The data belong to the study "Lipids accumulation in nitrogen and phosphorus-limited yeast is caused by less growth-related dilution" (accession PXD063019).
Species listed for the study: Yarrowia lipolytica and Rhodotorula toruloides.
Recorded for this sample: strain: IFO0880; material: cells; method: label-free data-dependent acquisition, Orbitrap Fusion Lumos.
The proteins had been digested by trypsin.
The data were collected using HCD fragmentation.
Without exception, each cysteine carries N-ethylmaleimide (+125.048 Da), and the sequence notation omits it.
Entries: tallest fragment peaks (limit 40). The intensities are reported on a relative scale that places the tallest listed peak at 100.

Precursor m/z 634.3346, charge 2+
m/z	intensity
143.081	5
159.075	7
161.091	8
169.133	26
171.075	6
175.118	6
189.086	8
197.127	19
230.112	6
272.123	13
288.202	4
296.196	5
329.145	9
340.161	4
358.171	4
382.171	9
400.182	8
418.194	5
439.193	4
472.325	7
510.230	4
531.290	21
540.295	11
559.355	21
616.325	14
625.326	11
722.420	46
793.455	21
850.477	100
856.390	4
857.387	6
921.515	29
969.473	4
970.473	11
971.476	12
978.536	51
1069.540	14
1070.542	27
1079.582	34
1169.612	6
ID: STTGAGAYSALLR - almost certain
Mods: none
Formula: C54H90N16O19
Mass error: -1.7 ppm
Explained intensity: 71%
Backbone bonds with an ion: 10 of 12
Measured neutral mass: 1266.655 Da
Residues the ladder does not order: S1-T2, A10-L11
Marked peaks: int. TG 159.075; a2 161.091; b2-18 171.075; y1 175.118; b2 189.086; int. TGA 230.112; b3-18 272.123; y2 288.202; b4-18 329.145; b5-18 400.182; b5 418.194; y4 472.325; y11-18(2+) 531.290; y11(2+) 540.295; y5 559.355; p-18(2+) 625.326; y6 722.420; y7 793.455; y8 850.477; y9 921.515; y10 978.536; y11 1079.582